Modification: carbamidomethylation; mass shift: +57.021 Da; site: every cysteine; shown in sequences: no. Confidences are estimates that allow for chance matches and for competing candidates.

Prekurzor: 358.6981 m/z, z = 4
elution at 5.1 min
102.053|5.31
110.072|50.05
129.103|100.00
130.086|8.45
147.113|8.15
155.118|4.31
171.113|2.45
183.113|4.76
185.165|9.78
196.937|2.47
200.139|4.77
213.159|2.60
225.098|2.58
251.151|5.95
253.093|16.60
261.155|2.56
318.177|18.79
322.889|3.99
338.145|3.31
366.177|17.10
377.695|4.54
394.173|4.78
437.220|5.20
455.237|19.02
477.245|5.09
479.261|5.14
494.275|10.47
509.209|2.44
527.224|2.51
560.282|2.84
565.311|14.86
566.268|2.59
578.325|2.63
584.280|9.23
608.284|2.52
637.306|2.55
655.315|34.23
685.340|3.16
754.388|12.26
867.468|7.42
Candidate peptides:
- AKIDHLVAEHGNK (prob. 0.99)
Calculated mass: 1430.7630 Da; Precursor error: +0.2 ppm; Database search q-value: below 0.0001; Organism: Sordaria macrospora; Measured neutral mass: 1430.763 Da; Peptide ends: one end was not made by the enzyme; Order not fixed by the main ion series: A1-K2, D4-H5
Fragment matches:
ion	m/z
immonium H	110.072
y1-H2O	129.103
y1-NH3	130.086
y1	147.113
int VA	171.113
b2-NH3	183.113
int LV-CO	185.165
b2	200.139
int LV	213.159
int DH-CO	225.098
int HL	251.151
int DH	253.093
y2	261.155
y3	318.177
int AEH	338.145
int IDH	366.177
y7++	377.695
y4	455.237
int IDHL	479.261
int KIDH	494.275
y10++	560.282
b5	565.311
y5-H2O	566.268
y5	584.280
y6-H2O	637.306
y6	655.315
y7	754.388
y8	867.468

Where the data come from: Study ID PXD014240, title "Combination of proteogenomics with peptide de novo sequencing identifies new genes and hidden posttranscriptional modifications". The specimen is from Sordaria macrospora. Conditions of this sample: strain: R19027 (wild type); genotype: wild type; genome: PRJNA391581; material: mycelium; time: 7 days; medium: BMM liquid medium; method: trypsin digestion, pH 8. Enzymatic digestion was performed using trypsin.